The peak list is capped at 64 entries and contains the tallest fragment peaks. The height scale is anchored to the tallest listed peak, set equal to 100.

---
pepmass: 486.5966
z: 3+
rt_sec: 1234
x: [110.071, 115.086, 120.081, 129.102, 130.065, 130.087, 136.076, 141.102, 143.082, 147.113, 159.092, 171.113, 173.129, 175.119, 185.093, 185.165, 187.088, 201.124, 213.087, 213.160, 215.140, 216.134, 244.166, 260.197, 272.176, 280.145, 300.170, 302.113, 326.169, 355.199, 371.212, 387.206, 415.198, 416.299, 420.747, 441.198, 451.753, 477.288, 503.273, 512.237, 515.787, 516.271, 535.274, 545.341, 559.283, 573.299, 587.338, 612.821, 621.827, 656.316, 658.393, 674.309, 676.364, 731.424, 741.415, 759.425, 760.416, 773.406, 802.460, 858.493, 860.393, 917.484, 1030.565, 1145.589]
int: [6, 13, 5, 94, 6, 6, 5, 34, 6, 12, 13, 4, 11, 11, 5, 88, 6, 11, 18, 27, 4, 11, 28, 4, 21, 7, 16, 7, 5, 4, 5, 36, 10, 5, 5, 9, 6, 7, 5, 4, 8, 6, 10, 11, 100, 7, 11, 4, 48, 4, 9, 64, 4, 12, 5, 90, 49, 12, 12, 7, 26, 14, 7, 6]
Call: SKPDIDAWELRK [0.99]
Mods: none
Calculated monoisotopic mass: 1456.7674 Da
Bonds covered: 9 of 11
Neutral mass: 1456.768 Da
Termini: one end was not made by the enzyme
Residues whose order the peaks leave open: S1-K2, L10-R11
Ions assigned:
129.102  y1-H2O
130.087  y1-NH3
147.113  y1
159.092  imm. W
216.134  b2
416.299  y3
515.787  y8++
545.341  y4
573.299  y9++
612.821  y10-H2O++
621.827  y10++
656.316  b6
731.424  y5
802.460  y6
917.484  y7
1030.565  y8
1145.589  y9

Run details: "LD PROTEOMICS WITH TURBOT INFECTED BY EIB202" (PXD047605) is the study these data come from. Organism: Scophthalmus maximus. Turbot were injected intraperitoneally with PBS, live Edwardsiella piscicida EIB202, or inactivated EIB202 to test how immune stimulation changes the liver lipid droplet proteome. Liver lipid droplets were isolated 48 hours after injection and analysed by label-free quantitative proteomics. Liver homogenised in sucrose buffer, lipid droplets purified by ultracentrifugation and washing, proteins extracted; 4D label-free LC-MS/MS on Q Exactive HF. The sample: material: liver lipid droplets; time: 48 hours post-injection; treatment: PBS injection (control). Enzymatic digestion was performed using trypsin. Fragmentation was carried out by HCD, with Q Exactive HF as the instrument.